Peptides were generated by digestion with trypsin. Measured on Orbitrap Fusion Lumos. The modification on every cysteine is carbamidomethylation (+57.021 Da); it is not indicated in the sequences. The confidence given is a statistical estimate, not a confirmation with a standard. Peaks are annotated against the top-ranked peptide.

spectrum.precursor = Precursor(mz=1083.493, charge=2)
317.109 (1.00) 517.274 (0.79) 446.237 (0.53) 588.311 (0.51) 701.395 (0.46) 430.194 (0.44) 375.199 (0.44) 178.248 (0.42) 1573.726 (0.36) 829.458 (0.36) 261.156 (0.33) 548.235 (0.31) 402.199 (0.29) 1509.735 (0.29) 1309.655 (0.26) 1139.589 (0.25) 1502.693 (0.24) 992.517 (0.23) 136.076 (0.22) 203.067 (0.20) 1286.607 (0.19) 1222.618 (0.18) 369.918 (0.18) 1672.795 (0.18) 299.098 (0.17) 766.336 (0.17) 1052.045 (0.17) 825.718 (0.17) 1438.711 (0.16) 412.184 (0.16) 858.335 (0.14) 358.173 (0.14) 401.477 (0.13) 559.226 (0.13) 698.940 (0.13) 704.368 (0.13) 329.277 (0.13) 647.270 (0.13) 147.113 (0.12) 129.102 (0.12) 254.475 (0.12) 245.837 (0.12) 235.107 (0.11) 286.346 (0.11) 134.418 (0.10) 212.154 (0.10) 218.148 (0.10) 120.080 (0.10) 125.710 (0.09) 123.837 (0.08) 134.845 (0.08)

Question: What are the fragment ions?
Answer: 120.080 [imm. F]; 129.102 [y1-H2O]; 136.076 [imm. Y]; 147.113 [y1]; 203.067 [b2]; 235.107 [YA internal]; 261.156 [y3]; 299.098 [b3-H2O]; 317.109 [b3]; 358.173 [y4-NH3]; 375.199 [y4]; 402.199 [a4]; 412.184 [b4-H2O]; 430.194 [b4]; 446.237 [y5]; 517.274 [y6]; 588.311 [y7]; 647.270 [b6-NH3]; 701.395 [y8]; 829.458 [y9]; 992.517 [y10]; 1139.589 [y11]; 1222.618 [y12-CH4SO]; 1309.655 [y13-CH4SO]; 1502.693 [y14]; 1509.735 [y15-CH4SO]; 1573.726 [y15]; 1672.795 [y16-CH4SO]

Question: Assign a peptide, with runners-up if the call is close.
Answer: SDNLYAESM(ox)FYQLAAANGGK - confident